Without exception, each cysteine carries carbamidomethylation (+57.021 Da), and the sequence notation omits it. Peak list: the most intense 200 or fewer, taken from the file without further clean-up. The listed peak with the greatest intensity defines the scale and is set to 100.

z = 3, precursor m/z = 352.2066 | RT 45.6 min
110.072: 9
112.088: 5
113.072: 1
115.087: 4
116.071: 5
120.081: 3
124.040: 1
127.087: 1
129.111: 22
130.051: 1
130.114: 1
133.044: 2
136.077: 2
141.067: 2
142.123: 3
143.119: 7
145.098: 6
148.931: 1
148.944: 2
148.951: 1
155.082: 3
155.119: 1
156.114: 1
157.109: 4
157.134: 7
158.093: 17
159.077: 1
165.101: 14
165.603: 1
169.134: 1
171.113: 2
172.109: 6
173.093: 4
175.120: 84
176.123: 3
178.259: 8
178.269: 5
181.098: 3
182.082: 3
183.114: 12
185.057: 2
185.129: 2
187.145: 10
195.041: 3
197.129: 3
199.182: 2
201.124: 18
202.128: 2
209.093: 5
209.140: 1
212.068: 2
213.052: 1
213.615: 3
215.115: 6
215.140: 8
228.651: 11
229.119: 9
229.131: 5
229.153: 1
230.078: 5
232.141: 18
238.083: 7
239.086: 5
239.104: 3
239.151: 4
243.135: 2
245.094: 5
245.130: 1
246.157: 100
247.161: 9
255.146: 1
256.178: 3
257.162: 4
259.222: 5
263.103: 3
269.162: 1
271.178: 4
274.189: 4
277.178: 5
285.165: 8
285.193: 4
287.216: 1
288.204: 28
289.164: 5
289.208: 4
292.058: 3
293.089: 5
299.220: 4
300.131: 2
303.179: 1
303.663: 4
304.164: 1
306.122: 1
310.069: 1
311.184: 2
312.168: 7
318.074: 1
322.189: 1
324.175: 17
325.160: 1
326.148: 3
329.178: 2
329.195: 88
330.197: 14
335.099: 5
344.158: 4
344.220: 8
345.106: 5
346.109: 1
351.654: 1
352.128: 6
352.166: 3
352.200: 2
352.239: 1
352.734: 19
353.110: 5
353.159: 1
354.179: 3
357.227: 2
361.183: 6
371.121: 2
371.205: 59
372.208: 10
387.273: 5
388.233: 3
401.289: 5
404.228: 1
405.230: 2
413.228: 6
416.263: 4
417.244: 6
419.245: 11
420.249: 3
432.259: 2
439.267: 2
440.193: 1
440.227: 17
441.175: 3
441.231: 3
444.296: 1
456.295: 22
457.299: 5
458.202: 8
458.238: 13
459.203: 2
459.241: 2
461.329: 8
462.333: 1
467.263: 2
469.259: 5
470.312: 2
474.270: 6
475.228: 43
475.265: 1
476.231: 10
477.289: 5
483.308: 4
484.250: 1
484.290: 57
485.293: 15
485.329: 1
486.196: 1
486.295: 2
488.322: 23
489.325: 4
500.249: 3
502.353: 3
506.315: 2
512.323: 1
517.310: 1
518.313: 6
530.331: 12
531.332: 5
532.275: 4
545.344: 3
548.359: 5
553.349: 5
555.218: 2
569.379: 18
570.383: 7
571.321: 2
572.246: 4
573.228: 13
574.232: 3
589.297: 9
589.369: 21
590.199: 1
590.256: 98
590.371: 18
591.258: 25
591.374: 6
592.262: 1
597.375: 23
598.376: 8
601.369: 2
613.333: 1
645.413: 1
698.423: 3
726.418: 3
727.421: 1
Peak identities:
112.088: R-NH3 immonium
120.081: b_2-NH3++
157.109: y_1-H2O
158.093: y_1-NH3
165.101: y_3++
165.603: y_3++ isotope
175.120: y_1
176.123: y_1 isotope
215.115: y_2-NH3
232.141: y_2
239.151: b_2-NH3
256.178: b_2
311.184: y_3-H2O
312.168: y_3-NH3
329.195: y_3
330.197: y_3 isotope
354.179: b_3-NH3
371.205: b_3
372.208: b_3 isotope
440.227: y_4-H2O
441.231: y_4-H2O isotope
456.295: a_4
457.299: a_4 isotope
458.238: y_4
459.241: y_4 isotope
467.263: b_4-NH3
484.290: b_4
485.293: b_4 isotope
486.295: b_4 2nd isotope
569.379: a_5
570.383: a_5 isotope
571.321: y_5
597.375: b_5
598.376: b_5 isotope
698.423: a_6
726.418: b_6
727.421: b_6 isotope
Interpretation: VRDIIEPGR, high, 99%
Modified residues: none; Monoisotopic mass: 1053.5931 Da; Share of listed intensity explained: 36%; Cleavages seen: 7 of 8; Protein match: Hypothetical conserved protein (RHE_CH00244, Q2KDL9); Precursor neutral mass: 1053.598 Da; Order not fixed by the main ion series: V1-R2

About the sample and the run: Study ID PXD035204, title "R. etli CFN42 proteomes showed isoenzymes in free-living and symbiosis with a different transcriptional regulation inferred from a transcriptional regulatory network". Species of origin: Rhizobium etli CFN 42. Comparative proteomics of Rhizobium etli CFN42 grown free-living for 6 h in ammonium-succinate minimal medium versus bacteroids isolated from Phaseolus vulgaris nodules at 18 days post-inoculation. Protein profiles were used to identify condition-specific isoenzymes and to infer transcriptional regulatory networks for each state. Sample details: strain: CFN42; material: bacteroids from root nodules; setting: symbiosis with Phaseolus vulgaris; time: 18 days post-inoculation. The proteins had been digested by trypsin. The fragmentation method was HCD, and the measurements were made on LTQ.